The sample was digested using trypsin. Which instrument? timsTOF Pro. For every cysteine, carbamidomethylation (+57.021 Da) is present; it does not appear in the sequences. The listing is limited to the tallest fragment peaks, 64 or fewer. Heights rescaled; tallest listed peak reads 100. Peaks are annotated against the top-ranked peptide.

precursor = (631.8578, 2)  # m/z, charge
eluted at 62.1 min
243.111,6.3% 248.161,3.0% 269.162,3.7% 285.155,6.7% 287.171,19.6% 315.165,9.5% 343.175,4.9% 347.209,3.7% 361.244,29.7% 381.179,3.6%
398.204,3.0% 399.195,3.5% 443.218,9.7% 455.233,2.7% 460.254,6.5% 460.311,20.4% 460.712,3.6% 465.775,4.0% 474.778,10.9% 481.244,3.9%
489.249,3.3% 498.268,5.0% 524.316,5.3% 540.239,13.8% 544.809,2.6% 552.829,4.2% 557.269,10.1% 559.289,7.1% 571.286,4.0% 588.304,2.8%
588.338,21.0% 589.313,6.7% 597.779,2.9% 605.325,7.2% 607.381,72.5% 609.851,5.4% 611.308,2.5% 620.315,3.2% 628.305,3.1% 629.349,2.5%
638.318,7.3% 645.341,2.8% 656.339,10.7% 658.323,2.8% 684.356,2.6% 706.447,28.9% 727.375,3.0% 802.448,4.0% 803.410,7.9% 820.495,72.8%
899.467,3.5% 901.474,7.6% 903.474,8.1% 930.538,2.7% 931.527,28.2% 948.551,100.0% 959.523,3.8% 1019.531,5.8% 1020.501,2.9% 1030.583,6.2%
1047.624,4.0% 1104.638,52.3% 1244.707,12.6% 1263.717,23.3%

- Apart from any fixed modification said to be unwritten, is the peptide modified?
  None.

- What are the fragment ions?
    248.16 y2+
  361.24 y3+
  460.31 y4+
  607.38 y5+
  706.45 y6+
  820.50 y7+
  948.55 y8+
  474.78 y8++
  1047.62 y9+
  524.32 y9++
  1104.64 y10+
  552.83 y10++
  588.34 y11++
  315.17 b4+
  443.22 b5+
  557.27 b6+
  656.34 b7+
  803.41 b8+
  930.54 y8-H2O+
  931.53 y8-NH3+
  465.78 y8-H2O++
  1030.58 y9-NH3+
  540.24 b6-NH3+
  638.32 b7-H2O+
  287.17 a4+
  243.11 internal QN
  285.16 internal GVQ
  399.20 internal GVQN
  460.25 internal NVFV
  489.25 internal QNVF

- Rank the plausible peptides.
  SAGVQNVFVLTK
Confidence: 0.99

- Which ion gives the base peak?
  The ion at m/z 948.551 is y8+, corresponding to the last 8 residues (QNVFVLTK), charge 1+.

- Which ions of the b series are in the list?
  b4, b5, b6, b7 and b8.

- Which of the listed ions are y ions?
  y2, y3, y4, y5, y6, y7, y8, y9, y10 and y11.

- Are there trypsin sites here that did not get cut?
  The peptide contains none.